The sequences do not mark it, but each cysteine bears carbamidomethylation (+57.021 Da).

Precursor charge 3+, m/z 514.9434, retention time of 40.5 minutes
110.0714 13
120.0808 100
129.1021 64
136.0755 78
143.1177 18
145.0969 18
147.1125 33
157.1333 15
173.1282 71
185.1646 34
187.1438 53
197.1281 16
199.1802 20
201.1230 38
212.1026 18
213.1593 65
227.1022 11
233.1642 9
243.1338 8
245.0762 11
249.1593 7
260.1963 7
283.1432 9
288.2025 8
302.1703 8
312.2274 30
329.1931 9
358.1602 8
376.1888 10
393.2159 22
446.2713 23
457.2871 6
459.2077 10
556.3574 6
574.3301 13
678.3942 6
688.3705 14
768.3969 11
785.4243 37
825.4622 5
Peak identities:
173.13,a(2)
201.12,b(2)
288.20,y(2)
302.17,b(3)
358.16,LED internal
393.22,y(7)^2
446.27,y(4)
459.21,TLED internal
574.33,y(5)
688.37,y(6)
768.40,y(7)-NH3
785.42,y(7)
Ranked matches:
  SLTLEDVPNQGTIR | 0.99
Calculated monoisotopic mass: 1541.8049 Da
Precursor mass error: +2.2 ppm
Share of listed intensity explained: 28%
Backbone bonds with an ion: 7 of 13
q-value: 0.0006
Observed mass: 1541.808 Da

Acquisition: Protein cleavage by trypsin. MS/MS acquired on Q Exactive HF.